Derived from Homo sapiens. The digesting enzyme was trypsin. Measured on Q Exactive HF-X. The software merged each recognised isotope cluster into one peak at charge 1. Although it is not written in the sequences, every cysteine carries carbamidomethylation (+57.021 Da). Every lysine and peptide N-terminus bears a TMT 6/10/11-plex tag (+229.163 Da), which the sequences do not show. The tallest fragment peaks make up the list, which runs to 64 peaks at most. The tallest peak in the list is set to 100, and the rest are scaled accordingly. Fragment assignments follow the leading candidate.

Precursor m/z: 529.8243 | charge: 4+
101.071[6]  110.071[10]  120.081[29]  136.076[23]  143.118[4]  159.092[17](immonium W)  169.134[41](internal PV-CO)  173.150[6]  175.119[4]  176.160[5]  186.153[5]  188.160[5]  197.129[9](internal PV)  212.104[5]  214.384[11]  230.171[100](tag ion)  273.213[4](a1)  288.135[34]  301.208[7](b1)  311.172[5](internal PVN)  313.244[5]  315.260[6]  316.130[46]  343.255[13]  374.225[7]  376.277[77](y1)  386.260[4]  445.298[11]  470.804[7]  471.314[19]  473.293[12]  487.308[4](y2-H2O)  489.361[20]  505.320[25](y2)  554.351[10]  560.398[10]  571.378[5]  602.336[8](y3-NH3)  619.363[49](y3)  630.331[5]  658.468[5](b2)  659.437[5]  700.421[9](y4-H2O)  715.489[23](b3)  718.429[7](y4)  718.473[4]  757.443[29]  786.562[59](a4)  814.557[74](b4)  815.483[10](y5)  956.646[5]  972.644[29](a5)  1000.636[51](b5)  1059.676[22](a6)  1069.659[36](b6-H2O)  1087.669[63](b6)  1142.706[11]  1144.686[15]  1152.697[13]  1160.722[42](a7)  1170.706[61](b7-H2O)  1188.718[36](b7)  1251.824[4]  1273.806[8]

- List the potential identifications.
  AKGVWSTLPVNEK (prob. 99%)

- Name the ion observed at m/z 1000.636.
  Assignment for m/z 1000.636: b5, i.e. the first 5 residues (AKGVW), charge 1+.

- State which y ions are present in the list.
  y1, y2, y3, y4 and y5.